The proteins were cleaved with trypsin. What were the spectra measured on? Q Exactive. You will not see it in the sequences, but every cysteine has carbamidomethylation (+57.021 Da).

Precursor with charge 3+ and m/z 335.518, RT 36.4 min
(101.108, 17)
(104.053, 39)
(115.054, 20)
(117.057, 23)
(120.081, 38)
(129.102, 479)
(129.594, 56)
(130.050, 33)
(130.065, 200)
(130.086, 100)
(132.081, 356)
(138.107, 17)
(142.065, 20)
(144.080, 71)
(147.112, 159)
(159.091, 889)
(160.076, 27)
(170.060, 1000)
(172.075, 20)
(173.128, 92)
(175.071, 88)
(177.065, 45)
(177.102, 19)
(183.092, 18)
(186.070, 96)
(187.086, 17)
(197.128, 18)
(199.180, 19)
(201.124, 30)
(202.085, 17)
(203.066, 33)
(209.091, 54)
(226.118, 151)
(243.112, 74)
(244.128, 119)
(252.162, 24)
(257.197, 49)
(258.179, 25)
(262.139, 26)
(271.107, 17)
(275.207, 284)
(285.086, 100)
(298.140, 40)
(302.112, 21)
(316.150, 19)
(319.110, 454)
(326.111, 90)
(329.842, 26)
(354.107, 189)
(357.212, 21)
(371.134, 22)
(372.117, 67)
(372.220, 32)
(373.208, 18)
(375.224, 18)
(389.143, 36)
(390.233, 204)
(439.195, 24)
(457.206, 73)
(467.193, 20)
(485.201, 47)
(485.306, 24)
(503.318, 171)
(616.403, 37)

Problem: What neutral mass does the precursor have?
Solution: The calculation (m/z − 1.00728) × 3 returns 1003.532 Da.

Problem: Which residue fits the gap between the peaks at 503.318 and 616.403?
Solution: Peak-to-peak difference 113.085; matches leucine or isoleucine (L/I), residue mass 113.084.

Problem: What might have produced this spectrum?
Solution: WDSLLDKK
Reliability: 0.99

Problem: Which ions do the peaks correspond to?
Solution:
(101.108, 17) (immonium K)
(104.053, 39) (unassigned)
(115.054, 20) (unassigned)
(117.057, 23) (unassigned)
(120.081, 38) (unassigned)
(129.102, 479) (y1-18)
(129.594, 56) (y2-17^2+)
(130.050, 33) (unassigned)
(130.065, 200) (unassigned)
(130.086, 100) (y1-17)
(132.081, 356) (unassigned)
(138.107, 17) (y2^2+)
(142.065, 20) (unassigned)
(144.080, 71) (unassigned)
(147.112, 159) (y1)
(159.091, 889) (immonium W)
(160.076, 27) (unassigned)
(170.060, 1000) (unassigned)
(172.075, 20) (unassigned)
(173.128, 92) (unassigned)
(175.071, 88) (unassigned)
(177.065, 45) (unassigned)
(177.102, 19) (unassigned)
(183.092, 18) (unassigned)
(186.070, 96) (unassigned)
(187.086, 17) (unassigned)
(197.128, 18) (unassigned)
(199.180, 19) (unassigned)
(201.124, 30) (unassigned)
(202.085, 17) (unassigned)
(203.066, 33) (unassigned)
(209.091, 54) (unassigned)
(226.118, 151) (unassigned)
(243.112, 74) (unassigned)
(244.128, 119) (unassigned)
(252.162, 24) (y4^2+)
(257.197, 49) (y2-18)
(258.179, 25) (y2-17)
(262.139, 26) (unassigned)
(271.107, 17) (unassigned)
(275.207, 284) (y2)
(285.086, 100) (unassigned)
(298.140, 40) (DSL-18 internal)
(302.112, 21) (b2)
(316.150, 19) (DSL internal)
(319.110, 454) (unassigned)
(326.111, 90) (unassigned)
(329.842, 26) (parent-17^3+)
(354.107, 189) (unassigned)
(357.212, 21) (LDK internal)
(371.134, 22) (b3-18)
(372.117, 67) (unassigned)
(372.220, 32) (y3-18)
(373.208, 18) (y3-17)
(375.224, 18) (unassigned)
(389.143, 36) (b3)
(390.233, 204) (y3)
(439.195, 24) (unassigned)
(457.206, 73) (unassigned)
(467.193, 20) (unassigned)
(485.201, 47) (unassigned)
(485.306, 24) (y4-18)
(503.318, 171) (y4)
(616.403, 37) (y5)

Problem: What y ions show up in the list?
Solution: y1, y2, y3, y4 and y5.

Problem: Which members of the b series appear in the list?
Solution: b2 and b3.

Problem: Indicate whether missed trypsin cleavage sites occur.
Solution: 1; cleavage was missed after K7.

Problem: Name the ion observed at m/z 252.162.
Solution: m/z 252.162, ion y4^2+, the last 4 residues (LDKK), charge 2+.